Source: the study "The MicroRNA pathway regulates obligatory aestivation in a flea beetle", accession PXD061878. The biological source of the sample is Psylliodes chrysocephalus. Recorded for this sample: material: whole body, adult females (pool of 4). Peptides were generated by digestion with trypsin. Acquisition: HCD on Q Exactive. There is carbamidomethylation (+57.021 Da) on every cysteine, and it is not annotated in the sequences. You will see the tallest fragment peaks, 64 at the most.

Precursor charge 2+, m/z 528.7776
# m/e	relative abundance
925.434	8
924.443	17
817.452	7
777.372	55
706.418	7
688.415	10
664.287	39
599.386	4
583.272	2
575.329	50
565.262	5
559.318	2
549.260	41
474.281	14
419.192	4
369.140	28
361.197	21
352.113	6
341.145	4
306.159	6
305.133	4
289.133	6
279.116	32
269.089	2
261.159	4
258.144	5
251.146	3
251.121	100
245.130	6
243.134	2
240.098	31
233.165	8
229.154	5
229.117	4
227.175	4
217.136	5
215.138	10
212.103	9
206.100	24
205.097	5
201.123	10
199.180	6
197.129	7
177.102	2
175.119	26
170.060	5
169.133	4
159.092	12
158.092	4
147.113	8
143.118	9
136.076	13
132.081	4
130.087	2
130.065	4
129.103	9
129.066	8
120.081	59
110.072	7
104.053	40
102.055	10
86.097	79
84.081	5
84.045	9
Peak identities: 84.045 = a1+, 86.097 = Imm-L/I, 102.055 = Imm-E, 158.092 = y1-NH3+, 159.092 = Imm-W, 175.119 = y1+, 212.103 = a2+, 240.098 = b2+, 341.145 = a3+, 352.113 = b3-NH3+, 361.197 = y2+, 369.140 = b3+, 474.281 = y3+, 565.262 = b5-H2O+, 575.329 = y4+, 583.272 = b5+, 688.415 = y5+, 817.452 = y6+
Suggested sequence: (-17.03)-QQEITLWR [0.99]
Elemental formula: C48H73N13O14 | Theoretical neutral mass: 1055.5400 Da | Precursor error: +0.6 ppm | Cleavages seen: 6 of 7 | Protein match: Vacuolar protein sorting-associated protein 26 (PSYICH_LOCUS3159, A0A9P0CKE2) | Stretches of unproven order: Q1-Q2
Another precursor seems to contribute: MFLDGWMR [z=2] - 279.116 = b2+, 306.159 = y2+, 549.260 = y4+, 664.287 = y5+, 777.372 = y6+, 924.443 = y7+